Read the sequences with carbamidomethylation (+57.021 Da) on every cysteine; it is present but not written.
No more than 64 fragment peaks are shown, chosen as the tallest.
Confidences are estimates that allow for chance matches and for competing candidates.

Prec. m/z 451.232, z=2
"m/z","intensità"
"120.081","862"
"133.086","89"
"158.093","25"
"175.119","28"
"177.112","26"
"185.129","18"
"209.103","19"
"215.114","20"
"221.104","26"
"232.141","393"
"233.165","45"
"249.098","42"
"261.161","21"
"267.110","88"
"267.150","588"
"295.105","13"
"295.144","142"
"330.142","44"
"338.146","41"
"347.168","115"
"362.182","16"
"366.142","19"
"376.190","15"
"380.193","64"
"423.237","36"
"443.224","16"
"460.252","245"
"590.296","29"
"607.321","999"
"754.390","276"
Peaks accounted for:
* 175.119 = y1
* 232.141 = y2
* 347.168 = y3
* 460.252 = y4
* 607.321 = y5
* 754.390 = y6
* 295.144 = b2
* 158.093 = y1-17
* 215.114 = y2-17
* 330.142 = y3-17
* 443.224 = y4-17
* 590.296 = y5-17
* 267.150 = a2
* 233.165 = internal FL-28
* 261.161 = internal FL
* 376.190 = internal FLD
* 120.081 = immonium F
Likeliest peptide: FFFLDGR
ID confidence: 0.99
Lower-ranked matches: nothing close
Elemental formula: C45H60N10O10; Calculated monoisotopic mass: 900.4494 Da; Cleavages seen: 6 of 6; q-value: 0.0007; Neutral mass: 900.449 Da; Order not fixed by the main ion series: none

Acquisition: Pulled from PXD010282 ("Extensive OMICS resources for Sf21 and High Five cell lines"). The study covers Spodoptera frugiperda and Trichoplusia ni. Experimental condition: strain: High Five; material: cells; extract: tryptic peptides, high pH reversed-phase prefractionated; method: MaxQuant Andromeda peak list, HCD FTMS. The sample was digested using trypsin. Fragment peaks have been charge-reduced to 1+ wherever their charge could be determined.